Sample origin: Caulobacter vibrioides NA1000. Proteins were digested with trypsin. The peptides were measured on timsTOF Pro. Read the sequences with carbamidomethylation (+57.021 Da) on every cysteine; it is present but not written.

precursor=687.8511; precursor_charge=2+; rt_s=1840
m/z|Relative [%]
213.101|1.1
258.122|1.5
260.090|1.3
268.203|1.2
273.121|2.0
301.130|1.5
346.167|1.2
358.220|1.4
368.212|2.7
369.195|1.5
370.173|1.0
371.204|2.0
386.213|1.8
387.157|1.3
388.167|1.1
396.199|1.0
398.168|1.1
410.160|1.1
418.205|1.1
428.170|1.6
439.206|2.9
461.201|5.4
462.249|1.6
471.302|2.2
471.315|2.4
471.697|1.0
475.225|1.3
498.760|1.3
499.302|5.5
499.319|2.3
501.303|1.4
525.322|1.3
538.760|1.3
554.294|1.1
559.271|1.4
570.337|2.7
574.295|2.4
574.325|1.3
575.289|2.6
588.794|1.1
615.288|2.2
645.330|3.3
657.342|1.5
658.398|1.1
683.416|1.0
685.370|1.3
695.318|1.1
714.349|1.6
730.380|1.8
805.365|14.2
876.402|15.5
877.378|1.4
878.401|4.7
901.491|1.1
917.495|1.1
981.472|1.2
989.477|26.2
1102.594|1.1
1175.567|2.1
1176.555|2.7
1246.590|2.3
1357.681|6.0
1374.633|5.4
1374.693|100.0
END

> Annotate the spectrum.
574.295 → y5
645.330 → y6 +A
805.365 → y7 +C
876.402 → y8 +A
989.477 → y9 +L
1175.567 → y10 +W
1246.590 → y11 +A
386.213 → b3 +KAW
499.302 → b4 +L
570.337 → b5 +A
730.380 → b6 +C
273.121 → y2-NH3
387.157 → y3-NH3
615.288 → y11-NH3++
368.212 → b3-H2O
369.195 → b3-NH3
358.220 → a3
1374.693 → precursor
371.204 → int(AWL)

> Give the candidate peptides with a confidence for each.
KAWLACAIGNDR - high, 99%

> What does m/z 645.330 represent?
m/z 645.330 corresponds to y6, i.e. the last 6 residues (AIGNDR), charge 1+.

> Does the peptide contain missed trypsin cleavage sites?
Yes: after K1 (1 in all).